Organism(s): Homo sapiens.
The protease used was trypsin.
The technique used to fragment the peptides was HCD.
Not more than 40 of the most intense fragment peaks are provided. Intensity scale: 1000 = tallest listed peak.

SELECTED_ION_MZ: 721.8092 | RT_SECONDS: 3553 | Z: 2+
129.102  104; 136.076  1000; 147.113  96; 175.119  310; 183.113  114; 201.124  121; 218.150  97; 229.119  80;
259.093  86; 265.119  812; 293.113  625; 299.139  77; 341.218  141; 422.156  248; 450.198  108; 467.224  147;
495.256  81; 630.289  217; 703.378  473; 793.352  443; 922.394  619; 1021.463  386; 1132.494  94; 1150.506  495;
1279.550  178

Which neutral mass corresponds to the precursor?
A neutral mass of 1441.604 Da follows from (m/z − 1.00728) × 2.

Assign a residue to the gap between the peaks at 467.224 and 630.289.
A difference of 163.065 is observed; it matches tyrosine (Y), residue mass 163.063.

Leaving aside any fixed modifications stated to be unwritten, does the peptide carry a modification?
Yes. The peptide carries the following: deamidation on Q9.

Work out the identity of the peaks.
{"y(1)+": 175.119, "y(3)+": 467.224, "y(4)+": 630.289, "y(5)+": 793.352, "y(6)+": 922.394, "y(7)+": 1021.463, "y(8)+": 1150.506, "y(9)+": 1279.550, "b(2)+": 293.113, "b(3)+": 422.156, "y(3)-NH3+": 450.198, "y(8)-H2O+": 1132.494, "a(2)+": 265.119, "internal EV-CO": 201.124, "internal EV": 229.119, "internal EE": 259.093, "imm Y": 136.076}

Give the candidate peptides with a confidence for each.
YEEVEYYYQ(+0.98)R 99%

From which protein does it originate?
Kinesin light chain 1 (KLC1, Q07866), residues 355 to 364.

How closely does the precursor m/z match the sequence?
Taking 721.8092 as the calculated m/z, the error equals 0.0 ppm.

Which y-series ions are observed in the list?
y1, y3, y4, y5, y6, y7, y8 and y9.